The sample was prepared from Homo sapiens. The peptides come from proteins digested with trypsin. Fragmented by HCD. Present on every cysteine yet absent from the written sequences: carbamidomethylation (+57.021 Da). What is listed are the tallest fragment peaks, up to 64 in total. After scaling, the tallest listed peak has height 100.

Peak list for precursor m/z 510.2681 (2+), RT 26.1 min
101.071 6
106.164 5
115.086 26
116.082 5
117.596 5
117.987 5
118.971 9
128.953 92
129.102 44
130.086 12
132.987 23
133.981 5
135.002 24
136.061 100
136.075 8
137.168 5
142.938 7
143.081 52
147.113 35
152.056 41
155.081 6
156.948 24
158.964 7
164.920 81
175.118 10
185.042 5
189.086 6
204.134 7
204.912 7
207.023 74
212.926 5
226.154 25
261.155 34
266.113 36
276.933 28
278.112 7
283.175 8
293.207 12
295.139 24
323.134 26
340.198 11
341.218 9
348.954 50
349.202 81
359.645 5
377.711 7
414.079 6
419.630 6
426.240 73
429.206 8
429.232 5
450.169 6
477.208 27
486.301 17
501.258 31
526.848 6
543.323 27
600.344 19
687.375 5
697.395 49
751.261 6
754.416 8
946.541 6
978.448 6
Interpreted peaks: immonium Q = 101.071, y1-18 = 129.102, y1-17 = 130.086, y1 = 147.113, y2 = 204.134, y3 = 261.155, b3 = 266.113, internal GPK = 283.175, a4 = 295.139, b4 = 323.134, internal GGPK = 340.198, y8^2 = 349.202, y9^2 = 377.711, y10^2 = 426.240, b6 = 477.208, y5 = 486.301, precursor-18^2 = 501.258, y6 = 543.323, y7 = 600.344, y8 = 697.395, y9 = 754.416
Suggested sequence: [Gln->pyro-Glu]-QGPGPGGPKGGK
Confidence in the match: very strong
Monoisotopic mass: 1018.5196 Da
Precursor error: +2.0 ppm
Intensity explained: 41%
Protein match: Splicing factor, proline- and glutamine-rich (SFPQ, P23246)
Organism: Homo sapiens
Measured neutral mass: 1018.522 Da
Order not shown by the fragments: Q1-G2, P8-K9